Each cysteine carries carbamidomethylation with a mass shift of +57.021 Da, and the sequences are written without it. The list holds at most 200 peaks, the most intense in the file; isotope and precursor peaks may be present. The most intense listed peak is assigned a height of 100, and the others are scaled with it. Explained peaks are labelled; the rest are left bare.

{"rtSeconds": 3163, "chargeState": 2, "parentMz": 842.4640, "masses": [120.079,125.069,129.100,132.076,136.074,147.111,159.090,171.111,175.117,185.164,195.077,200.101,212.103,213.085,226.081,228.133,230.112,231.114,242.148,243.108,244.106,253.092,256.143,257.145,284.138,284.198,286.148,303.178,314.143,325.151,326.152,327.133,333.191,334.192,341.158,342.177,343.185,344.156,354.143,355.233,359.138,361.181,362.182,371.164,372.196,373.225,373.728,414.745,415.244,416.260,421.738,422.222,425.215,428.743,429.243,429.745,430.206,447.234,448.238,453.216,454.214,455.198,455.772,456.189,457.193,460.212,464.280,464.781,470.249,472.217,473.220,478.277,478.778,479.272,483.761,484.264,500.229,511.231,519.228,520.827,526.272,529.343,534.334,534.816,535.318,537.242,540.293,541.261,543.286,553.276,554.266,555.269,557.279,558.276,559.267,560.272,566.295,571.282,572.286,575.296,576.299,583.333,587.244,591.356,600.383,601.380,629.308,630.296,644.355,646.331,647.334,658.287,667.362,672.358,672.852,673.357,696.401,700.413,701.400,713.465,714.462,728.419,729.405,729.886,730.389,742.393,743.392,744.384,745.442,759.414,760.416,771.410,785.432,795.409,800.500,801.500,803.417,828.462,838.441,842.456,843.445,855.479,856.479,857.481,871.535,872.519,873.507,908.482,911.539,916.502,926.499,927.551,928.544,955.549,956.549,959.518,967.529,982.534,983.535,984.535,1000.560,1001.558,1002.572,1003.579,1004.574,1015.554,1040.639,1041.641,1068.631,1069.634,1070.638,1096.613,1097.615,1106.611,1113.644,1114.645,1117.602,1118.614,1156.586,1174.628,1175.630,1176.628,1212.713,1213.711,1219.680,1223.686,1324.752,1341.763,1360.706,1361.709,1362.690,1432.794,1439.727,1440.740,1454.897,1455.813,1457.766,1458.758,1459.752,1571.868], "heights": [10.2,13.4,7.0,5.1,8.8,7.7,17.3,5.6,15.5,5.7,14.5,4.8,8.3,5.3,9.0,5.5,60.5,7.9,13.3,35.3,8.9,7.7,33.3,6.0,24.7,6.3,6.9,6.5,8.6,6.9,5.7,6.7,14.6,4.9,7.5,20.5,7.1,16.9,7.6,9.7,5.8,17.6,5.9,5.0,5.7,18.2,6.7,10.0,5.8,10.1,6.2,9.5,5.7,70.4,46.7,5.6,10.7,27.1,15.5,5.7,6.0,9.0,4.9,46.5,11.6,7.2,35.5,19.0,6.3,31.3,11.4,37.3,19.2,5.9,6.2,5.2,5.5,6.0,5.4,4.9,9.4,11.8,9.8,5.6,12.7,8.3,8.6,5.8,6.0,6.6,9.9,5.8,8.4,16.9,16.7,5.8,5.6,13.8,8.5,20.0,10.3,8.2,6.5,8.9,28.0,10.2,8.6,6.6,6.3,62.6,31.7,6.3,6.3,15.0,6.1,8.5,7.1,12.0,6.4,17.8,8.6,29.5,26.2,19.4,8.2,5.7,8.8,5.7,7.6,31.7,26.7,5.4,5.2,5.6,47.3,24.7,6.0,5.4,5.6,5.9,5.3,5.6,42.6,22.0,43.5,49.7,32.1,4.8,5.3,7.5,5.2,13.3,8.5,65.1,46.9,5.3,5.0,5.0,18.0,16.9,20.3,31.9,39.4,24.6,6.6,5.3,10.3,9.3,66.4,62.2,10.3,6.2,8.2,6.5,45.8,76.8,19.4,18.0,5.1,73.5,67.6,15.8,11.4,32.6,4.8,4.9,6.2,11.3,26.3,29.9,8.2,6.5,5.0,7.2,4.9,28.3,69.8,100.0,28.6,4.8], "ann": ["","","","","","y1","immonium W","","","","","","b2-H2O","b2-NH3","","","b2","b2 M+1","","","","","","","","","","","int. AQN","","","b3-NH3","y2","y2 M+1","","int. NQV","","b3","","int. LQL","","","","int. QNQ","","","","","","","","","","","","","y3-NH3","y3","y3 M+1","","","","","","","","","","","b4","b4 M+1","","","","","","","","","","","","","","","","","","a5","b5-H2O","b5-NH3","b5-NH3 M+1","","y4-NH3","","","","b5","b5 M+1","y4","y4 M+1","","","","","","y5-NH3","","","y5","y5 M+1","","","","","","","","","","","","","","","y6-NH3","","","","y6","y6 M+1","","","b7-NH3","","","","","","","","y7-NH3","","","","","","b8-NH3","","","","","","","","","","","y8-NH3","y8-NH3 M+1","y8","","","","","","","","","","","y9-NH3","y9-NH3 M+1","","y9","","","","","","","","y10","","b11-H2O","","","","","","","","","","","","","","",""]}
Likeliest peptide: TQNQVLQLIAQNWK - 0.99
Calculated mass: 1682.9104 Da; Matched intensity: 22%; Bonds covered: 11 of 13; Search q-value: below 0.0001; From protein: C-type lectin domain family 4 member F (Clec4f, P70194); Residues: 404-417; Protein's organism: Mus musculus; Precursor neutral mass: 1682.913 Da

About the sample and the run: The sample was prepared from Mus musculus. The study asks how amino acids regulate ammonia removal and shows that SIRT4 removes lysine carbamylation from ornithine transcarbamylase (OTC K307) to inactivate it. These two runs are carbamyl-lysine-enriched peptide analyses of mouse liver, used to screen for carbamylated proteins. Sample conditions: material: liver; extract: carbamyl-lysine peptide immunoenrichment. The enzyme used for digestion was trypsin. Fragmentation: HCD; instrument: Orbitrap Fusion Lumos.